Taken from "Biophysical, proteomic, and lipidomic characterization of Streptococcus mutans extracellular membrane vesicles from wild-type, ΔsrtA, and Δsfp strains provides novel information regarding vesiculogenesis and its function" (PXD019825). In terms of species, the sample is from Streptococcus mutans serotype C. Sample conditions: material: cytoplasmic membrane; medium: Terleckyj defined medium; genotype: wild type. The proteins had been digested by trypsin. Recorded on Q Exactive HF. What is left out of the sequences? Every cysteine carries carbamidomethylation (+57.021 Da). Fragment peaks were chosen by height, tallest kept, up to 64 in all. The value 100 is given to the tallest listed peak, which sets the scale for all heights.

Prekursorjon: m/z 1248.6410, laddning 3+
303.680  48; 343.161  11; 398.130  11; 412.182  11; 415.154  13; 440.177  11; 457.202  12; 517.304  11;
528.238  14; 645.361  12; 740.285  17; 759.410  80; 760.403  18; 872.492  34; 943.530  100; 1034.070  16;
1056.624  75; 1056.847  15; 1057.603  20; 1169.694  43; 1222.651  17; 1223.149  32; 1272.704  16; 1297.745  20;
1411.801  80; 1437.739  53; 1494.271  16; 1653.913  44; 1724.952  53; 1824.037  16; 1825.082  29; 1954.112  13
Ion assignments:
943.530 y8
759.410 y6
1411.801 y12
1056.624 y9
1724.952 y15
1653.913 y14
1169.694 y10
872.492 y7
1223.149 y21^2 iso1
1297.745 y11
1222.651 y21^2
740.285 b7-NH3
1824.037 y16
528.238 b5
415.154 internal DNNA
645.361 y5
457.202 b4
517.304 y4
440.177 b4-NH3
343.161 b3
Sequence: LDNNADNLSDQVSYQLEVANKNQLLAINQQLTR with an M+1 precursor [high, 90%]
Matched intensity: 72%; Observed mass: 3742.901 Da (M+1 peak); Order not fixed by the main ion series: L1-N3, D6-V12, S13-E17, N20-K21, Q30-R33